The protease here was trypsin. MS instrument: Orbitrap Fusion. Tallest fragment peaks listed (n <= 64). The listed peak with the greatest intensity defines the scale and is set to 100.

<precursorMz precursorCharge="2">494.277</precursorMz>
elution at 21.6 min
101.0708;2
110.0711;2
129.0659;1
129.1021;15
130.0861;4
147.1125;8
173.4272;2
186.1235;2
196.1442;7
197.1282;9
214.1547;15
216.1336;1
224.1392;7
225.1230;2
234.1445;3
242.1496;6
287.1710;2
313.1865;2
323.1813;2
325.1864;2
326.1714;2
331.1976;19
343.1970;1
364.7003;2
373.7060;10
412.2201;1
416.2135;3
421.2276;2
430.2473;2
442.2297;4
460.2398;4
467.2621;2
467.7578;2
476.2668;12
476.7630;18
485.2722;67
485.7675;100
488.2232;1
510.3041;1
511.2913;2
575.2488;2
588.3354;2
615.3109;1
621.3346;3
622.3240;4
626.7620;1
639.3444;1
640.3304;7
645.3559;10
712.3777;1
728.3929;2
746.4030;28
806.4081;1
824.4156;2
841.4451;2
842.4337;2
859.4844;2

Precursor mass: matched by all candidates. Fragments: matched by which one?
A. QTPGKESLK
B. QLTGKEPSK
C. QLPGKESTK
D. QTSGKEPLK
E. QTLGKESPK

Answer B: QLTGKEPSK.

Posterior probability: 0.99
Fragment ions: [(101.07, "a1"), (129.10, "y1-H2O"), (130.09, "y1-NH3"), (147.11, "y1"), (186.12, "GK internal"), (214.15, "a2"), (216.13, "y2-H2O"), (224.14, "b2-H2O"), (225.12, "b2-NH3"), (234.14, "y2"), (242.15, "b2"), (287.17, "TGK internal"), (313.19, "y3-H2O"), (323.18, "y6++"), (325.19, "b3-H2O"), (326.17, "b3-NH3"), (331.20, "y3"), (343.20, "b3"), (364.70, "y7-H2O++"), (373.71, "y7++"), (412.22, "b8-H2O++"), (416.21, "TGKE internal"), (421.23, "b8++"), (430.25, "y8++"), (442.23, "y4-H2O"), (460.24, "y4"), (485.27, "p-H2O++"), (485.77, "p-NH3++"), (510.30, "b5-H2O"), (511.29, "b5-NH3"), (588.34, "y5"), (639.34, "b6-H2O"), (640.33, "b6-NH3"), (645.36, "y6"), (728.39, "y7-H2O"), (746.40, "y7"), (824.42, "b8-NH3"), (841.45, "b8"), (859.48, "y8")]